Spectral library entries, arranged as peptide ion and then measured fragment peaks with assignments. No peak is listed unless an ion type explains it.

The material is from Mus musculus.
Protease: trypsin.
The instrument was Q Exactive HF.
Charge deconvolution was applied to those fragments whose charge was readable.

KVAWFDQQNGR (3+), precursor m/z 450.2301
158.093 17 y1-NH3
159.092 21 imm. W
175.119 50 y1
232.140 40 y2
299.208 27 b3
329.157 12 y3-NH3
346.184 100 y3
456.231 8 y4-H2O
457.215 24 y4-NH3
457.292 18 a4
474.243 88 y4
485.286 39 b4
585.274 89 y5-NH3
602.301 31 y5
604.361 38 a5
632.354 17 b5
700.302 14 y6-NH3
717.327 30 y6
747.384 10 b6
Match probability: 99%

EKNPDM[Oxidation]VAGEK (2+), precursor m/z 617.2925
147.113 4 y1
240.135 67 b2-H2O
241.119 3 b2-NH3
258.145 8 b2
333.177 15 y3
354.178 9 b3-H2O
372.189 35 b3
404.215 4 y4
431.704 8 y8^2
585.292 4 p-CH4SO^2
650.318 6 y6
798.403 64 y8-CH4SO
862.398 100 y8
912.440 15 y9-CH4SO
976.442 70 y9
1233.578 42 p
Match probability: 99%